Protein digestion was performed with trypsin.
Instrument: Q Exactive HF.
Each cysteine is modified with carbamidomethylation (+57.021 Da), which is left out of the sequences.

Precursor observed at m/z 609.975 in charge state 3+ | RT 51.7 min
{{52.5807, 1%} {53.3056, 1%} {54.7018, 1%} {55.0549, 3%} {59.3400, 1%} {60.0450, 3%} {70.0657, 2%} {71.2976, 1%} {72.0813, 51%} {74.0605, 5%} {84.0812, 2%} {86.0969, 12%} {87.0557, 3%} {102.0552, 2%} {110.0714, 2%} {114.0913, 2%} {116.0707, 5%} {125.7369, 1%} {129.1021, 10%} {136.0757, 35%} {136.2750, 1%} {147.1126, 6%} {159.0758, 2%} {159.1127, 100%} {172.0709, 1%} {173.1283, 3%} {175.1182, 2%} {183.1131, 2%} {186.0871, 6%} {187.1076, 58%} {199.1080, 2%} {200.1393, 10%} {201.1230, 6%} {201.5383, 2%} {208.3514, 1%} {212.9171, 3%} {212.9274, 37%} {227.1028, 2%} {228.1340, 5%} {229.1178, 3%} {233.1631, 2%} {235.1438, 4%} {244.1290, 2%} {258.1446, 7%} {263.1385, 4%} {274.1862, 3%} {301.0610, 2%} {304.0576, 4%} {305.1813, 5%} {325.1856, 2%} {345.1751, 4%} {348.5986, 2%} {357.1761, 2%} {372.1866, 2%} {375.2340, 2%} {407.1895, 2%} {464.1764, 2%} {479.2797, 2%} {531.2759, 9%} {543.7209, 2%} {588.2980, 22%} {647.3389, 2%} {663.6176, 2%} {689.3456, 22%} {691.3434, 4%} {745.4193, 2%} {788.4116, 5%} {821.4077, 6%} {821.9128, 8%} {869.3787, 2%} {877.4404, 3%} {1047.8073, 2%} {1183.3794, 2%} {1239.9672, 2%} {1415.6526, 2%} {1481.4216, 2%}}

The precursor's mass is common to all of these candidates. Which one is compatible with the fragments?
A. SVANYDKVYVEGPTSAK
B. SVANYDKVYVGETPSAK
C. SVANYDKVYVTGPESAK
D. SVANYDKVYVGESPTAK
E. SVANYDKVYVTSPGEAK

Select C (SVANYDKVYVTGPESAK). Count of matched b and y ions: 12 for A, 12 for B, 14 for C, 11 for D and 12 for E.

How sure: 99%
Ion assignments:
y1	147.1126
y1^2+	74.0605
y3	305.1813
y5	531.2759
y6	588.2980
y7	689.3456
y7^2+	345.1751
y8	788.4116
y12^2+	647.3389
y15^2+	821.4077
b2	187.1076
b3	258.1446
b4	372.1866
b8	877.4404
y1-H2O	129.1021
y2-H2O	200.1393
y2-NH3	201.1230
a1	60.0450
a2	159.1127
internal TG	159.0758
internal AN	186.0871
internal PE-CO	199.1080
internal PE	227.1028
internal VY-CO	235.1438
internal DK	244.1290
internal VY	263.1385
internal YDK	407.1895
internal ANYD	464.1764
immonium P	70.0657
immonium V	72.0813
immonium K-NH3	84.0812
immonium N	87.0557
immonium E	102.0552
immonium Y	136.0757
y15^2+ isotope	821.9128